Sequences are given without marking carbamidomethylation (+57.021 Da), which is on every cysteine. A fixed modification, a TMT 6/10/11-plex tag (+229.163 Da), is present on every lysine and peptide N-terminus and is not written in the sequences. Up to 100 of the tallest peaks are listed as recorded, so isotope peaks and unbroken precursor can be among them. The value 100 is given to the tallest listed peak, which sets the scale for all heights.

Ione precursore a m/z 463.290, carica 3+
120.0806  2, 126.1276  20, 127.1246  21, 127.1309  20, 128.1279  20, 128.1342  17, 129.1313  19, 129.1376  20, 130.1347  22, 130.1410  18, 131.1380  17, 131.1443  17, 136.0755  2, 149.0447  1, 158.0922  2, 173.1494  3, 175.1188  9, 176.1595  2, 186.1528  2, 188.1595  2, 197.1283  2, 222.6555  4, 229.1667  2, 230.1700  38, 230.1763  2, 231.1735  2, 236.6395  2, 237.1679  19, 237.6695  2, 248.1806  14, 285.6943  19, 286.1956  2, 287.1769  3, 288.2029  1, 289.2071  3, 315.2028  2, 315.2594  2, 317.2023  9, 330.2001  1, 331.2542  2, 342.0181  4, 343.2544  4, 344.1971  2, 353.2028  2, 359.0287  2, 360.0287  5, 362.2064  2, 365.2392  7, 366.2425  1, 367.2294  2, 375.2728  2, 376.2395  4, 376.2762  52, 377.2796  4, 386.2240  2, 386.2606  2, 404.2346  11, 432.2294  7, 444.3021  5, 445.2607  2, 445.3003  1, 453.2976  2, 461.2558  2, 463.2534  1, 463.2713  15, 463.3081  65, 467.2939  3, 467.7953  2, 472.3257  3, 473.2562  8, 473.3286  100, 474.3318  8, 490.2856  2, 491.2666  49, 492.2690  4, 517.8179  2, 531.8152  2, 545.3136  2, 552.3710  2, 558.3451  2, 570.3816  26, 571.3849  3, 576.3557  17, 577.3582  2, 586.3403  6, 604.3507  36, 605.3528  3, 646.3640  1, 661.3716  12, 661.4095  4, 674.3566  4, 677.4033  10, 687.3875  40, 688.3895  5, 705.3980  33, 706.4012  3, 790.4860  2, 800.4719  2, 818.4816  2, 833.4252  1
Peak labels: 376.2762 y1, 473.3286 y2, 237.1679 y2++, 570.3816 y3, 285.6943 y3++, 317.2023 b1, 404.2346 b2, 491.2666 b3, 604.3507 b4, 705.3980 b5, 818.4816 b6, 552.3710 y3-H2O, 386.2240 b2-H2O, 473.2562 b3-H2O, 586.3403 b4-H2O, 687.3875 b5-H2O, 800.4719 b6-H2O, 289.2071 a1, 376.2395 a2, 576.3557 a4, 677.4033 a5, 790.4860 a6, 230.1700 cleaved tag, 126.1276 reporter, 127.1246 reporter, 127.1309 reporter, 128.1279 reporter, 128.1342 reporter, 129.1313 reporter, 129.1376 reporter, 130.1347 reporter, 130.1410 reporter, 131.1380 reporter, 131.1443 reporter, 231.1735 cleaved tag M+1, 237.6695 y2++ M+1, 286.1956 y3++ M+1, 377.2796 y1 M+1, 474.3318 y2 M+1, 492.2690 b3 M+1, 571.3849 y3 M+1, 577.3582 a4 M+1, 605.3528 b4 M+1, 688.3895 b5-H2O M+1, 706.4012 b5 M+1
Ranked matches: {"SSSLTLPPK": "very strong, 99%"}
Elemental formula: C57[13C]8H112N12[15N]2O18
Calculated mass: 1386.8488 Da
Intensity explained: 76%
Cleavages seen: 8 of 8
Protein: Tripeptidyl-peptidase 2 (Tpp2, Q64560)
Observed mass: 1386.848 Da
Residues the ladder does not order: none

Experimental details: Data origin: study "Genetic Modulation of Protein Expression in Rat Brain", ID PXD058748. The sample derives from Rattus norvegicus. The sample: material: whole brain. Digestion: trypsin. Instrument = Orbitrap Fusion; fragmentation = HCD.